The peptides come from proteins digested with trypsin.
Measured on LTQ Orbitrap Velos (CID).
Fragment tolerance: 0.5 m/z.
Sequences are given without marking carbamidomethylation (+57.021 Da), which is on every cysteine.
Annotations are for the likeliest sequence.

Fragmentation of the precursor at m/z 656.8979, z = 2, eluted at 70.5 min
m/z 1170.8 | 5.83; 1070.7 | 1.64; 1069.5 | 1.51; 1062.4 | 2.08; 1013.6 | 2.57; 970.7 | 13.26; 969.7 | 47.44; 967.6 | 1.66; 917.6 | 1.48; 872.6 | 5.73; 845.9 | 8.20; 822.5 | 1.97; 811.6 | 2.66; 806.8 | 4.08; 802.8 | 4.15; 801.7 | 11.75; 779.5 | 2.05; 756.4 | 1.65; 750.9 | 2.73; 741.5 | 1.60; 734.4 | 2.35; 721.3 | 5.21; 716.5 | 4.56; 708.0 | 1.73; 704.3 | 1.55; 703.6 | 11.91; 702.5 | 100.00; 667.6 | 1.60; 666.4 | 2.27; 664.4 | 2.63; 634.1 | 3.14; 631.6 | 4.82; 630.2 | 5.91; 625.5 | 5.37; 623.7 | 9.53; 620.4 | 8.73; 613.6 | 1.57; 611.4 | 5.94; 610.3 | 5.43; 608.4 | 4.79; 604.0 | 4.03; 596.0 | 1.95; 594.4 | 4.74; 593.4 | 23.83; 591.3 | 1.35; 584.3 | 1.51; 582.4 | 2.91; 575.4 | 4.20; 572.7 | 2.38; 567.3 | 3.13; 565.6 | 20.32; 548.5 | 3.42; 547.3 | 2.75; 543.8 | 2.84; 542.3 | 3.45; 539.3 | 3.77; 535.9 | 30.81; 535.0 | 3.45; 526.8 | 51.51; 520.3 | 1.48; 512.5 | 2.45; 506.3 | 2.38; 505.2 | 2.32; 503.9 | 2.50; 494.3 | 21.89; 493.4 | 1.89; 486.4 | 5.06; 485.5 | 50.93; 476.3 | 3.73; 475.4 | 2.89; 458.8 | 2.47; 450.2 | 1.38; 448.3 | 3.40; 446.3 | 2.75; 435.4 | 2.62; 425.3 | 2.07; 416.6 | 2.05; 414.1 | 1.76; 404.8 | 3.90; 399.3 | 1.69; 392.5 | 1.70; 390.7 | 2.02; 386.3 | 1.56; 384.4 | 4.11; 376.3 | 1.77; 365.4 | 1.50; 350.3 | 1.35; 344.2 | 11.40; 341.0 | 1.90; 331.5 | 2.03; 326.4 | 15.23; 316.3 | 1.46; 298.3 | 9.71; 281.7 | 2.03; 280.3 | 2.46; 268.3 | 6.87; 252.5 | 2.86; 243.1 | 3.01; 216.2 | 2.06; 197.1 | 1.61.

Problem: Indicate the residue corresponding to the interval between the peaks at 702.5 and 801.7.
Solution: The peaks are 99.2 apart, matching valine (V) with residue mass 99.1.

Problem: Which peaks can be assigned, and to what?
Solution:
  243.1 b2
  326.4 b3-H2O
  344.2 b3
  485.5 y9^2+
  494.3 b5-H2O
  512.5 b5
  526.8 y10-H2O^2+
  535.9 y10^2+
  593.4 b6-H2O
  594.4 b6-H2O M+1
  611.4 b6
  702.5 y6
  703.6 y6 M+1
  779.5 a8
  801.7 y7
  802.8 y7 M+1
  872.6 y8
  969.7 y9
  970.7 y9 M+1

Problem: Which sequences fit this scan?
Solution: ELTPAVPVVFIK (confidence 99%)

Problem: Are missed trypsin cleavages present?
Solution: No site was missed.